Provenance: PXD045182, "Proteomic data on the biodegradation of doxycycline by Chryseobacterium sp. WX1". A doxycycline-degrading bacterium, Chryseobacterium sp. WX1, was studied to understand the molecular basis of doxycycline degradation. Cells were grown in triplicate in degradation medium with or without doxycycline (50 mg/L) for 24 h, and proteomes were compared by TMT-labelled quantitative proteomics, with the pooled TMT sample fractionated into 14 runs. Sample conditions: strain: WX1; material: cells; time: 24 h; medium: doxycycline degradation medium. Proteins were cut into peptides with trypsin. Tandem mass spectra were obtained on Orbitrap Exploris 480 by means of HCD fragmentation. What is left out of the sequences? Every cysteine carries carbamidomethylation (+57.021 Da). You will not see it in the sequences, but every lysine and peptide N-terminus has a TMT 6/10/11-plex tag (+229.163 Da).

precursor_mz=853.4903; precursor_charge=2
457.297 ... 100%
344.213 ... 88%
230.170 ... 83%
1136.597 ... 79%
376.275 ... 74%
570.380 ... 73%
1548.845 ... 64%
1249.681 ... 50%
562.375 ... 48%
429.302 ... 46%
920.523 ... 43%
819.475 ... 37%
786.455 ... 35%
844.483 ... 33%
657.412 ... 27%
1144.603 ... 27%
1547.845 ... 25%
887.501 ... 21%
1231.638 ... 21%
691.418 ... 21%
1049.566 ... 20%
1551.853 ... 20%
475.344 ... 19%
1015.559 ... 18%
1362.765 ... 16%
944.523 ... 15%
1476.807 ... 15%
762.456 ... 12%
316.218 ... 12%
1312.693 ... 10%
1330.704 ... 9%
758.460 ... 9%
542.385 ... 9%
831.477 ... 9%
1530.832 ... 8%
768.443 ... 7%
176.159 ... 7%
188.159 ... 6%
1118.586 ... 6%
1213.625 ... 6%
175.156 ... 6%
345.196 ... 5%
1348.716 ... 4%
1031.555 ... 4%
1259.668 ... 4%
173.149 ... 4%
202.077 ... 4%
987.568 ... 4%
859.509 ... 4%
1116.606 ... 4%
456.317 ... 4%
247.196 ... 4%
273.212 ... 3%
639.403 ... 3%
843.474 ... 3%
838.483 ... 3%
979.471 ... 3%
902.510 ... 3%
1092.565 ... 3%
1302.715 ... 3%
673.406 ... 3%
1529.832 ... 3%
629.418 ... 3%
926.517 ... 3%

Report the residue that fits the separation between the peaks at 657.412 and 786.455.
Observed 129.043, residue mass 129.043, matched to glutamate (E).

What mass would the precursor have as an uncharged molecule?
Subtract 1.00728 from the m/z and multiply the result by 2: 1704.966 Da.

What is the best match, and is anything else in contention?
NIISETGAESVK - 99%

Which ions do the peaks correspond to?
230.170 whole tag
316.218 a1+
344.213 b1+
376.275 y1+
429.302 a2+
457.297 b2+
475.344 y2+
542.385 a3+
562.375 y3+
570.380 b3+
629.418 a4+
639.403 b4-H2O+
657.412 b4+
673.406 y4-H2O+
691.418 y4+
758.460 a5+
762.456 y5+
768.443 b5-H2O+
786.455 b5+
819.475 y6+
844.483 p-H2O++
859.509 a6+
887.501 b6+
902.510 y7-H2O+
920.523 y7+
926.517 b7-H2O+
944.523 b7+
987.568 a8+
1015.559 b8+
1031.555 y8-H2O+
1049.566 y8+
1116.606 a9+
1118.586 y9-H2O+
1136.597 y9+
1144.603 b9+
1213.625 b10-H2O+
1231.638 b10+
1249.681 y10+
1302.715 a11+
1312.693 b11-H2O+
1330.704 b11+
1362.765 y11+